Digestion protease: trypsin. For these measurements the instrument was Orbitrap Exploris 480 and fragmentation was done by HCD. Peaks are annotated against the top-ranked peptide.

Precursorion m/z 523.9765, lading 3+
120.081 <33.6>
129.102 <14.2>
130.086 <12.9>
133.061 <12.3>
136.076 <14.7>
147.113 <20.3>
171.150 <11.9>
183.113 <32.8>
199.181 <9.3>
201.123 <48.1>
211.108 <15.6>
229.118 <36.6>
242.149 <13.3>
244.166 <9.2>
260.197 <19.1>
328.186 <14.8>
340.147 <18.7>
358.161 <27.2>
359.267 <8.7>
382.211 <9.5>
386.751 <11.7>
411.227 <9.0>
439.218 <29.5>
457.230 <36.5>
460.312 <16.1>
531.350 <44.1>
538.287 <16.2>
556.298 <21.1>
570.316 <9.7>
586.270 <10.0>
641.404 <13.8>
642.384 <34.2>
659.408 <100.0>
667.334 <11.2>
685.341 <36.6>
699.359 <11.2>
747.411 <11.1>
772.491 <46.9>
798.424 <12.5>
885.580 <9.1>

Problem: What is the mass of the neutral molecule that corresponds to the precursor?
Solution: In daltons, 1568.908, from (m/z − 1.00728) × 3.

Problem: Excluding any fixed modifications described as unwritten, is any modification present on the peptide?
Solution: None to report.

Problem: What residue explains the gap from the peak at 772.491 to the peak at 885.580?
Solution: Subtraction gives 113.089, which matches the residue mass of leucine or isoleucine (L/I) (113.084).

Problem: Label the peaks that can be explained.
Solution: 659.41 [y6], 201.12 [a2], 772.49 [y7], 531.35 [y5], 229.12 [b2], 685.34 [b6], 457.23 [b4], 642.38 [y6-NH3], 439.22 [b4-H2O], 358.16 [b3], 556.30 [b5], 147.11 [y1], 260.20 [y2], 340.15 [b3-H2O], 538.29 [b5-H2O], 460.31 [y4], 211.11 [b2-H2O], 328.19 [internal-VEV], 129.10 [y1-H2O], 641.40 [y6-H2O], 242.15 [internal-IQ], 130.09 [y1-NH3], 798.42 [b7], 386.75 [y7 2+], 667.33 [b6-H2O], 885.58 [y8], 359.27 [y3]

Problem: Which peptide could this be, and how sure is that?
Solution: {"EVEVVEIIQATVIK": "secure"}

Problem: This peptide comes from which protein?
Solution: Major vault protein (Mvp, Q62667), residues 156 to 169.

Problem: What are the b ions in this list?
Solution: b2, b3, b4, b5, b6 and b7.